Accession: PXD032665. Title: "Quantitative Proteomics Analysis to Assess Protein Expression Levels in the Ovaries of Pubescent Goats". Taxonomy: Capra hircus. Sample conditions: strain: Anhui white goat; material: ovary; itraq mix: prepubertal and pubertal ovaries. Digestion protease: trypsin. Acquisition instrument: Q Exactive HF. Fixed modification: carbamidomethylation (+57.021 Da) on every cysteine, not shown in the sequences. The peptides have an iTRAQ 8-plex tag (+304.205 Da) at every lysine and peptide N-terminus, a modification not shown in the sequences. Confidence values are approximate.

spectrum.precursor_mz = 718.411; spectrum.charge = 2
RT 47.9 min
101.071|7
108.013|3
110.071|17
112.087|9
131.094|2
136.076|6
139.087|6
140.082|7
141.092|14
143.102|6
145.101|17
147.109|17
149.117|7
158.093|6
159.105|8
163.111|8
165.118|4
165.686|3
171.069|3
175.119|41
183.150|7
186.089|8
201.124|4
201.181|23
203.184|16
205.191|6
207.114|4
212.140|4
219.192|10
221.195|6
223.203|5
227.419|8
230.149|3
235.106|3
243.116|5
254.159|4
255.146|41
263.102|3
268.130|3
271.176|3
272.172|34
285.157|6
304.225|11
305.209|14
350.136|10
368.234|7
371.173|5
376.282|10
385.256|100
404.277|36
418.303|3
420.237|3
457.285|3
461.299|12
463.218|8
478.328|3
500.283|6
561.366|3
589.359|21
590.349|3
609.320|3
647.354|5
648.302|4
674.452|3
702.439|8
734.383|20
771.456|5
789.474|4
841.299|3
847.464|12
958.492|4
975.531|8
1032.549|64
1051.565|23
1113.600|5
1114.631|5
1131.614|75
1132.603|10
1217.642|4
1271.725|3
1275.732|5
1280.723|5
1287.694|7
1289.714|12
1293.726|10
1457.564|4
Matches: {"VGQISFDLPR": "99%"}
Molecular formula: C58[13C]7H106N17[15N]O18
Calculated monoisotopic mass: 1434.8138 Da
Residues whose order the peaks leave open: none
Matched peaks:
175.119 → y1 +R
272.172 → y2 +P
385.256 → y3 +L
500.283 → y4 +D
647.354 → y5 +F
734.383 → y6 +S
847.464 → y7 +I
975.531 → y8 +Q
1032.549 → y9 +G
404.277 → b1 +V
461.299 → b2 +G
589.359 → b3 +Q
702.439 → b4 +I
789.474 → b5 +S
1051.565 → b7 +FD
158.093 → y1-NH3
254.159 → y2-H2O
255.146 → y2-NH3
368.234 → y3-NH3
958.492 → y8-NH3
771.456 → b5-H2O
376.282 → a1
561.366 → a3
674.452 → a4
186.089 → GQ internal
201.124 → IS internal
207.114 → SF-CO internal
235.106 → SF internal
263.102 → FD internal
350.136 → SFD internal
463.218 → ISFD internal
101.071 → Q immonium
112.087 → R-NH3 immonium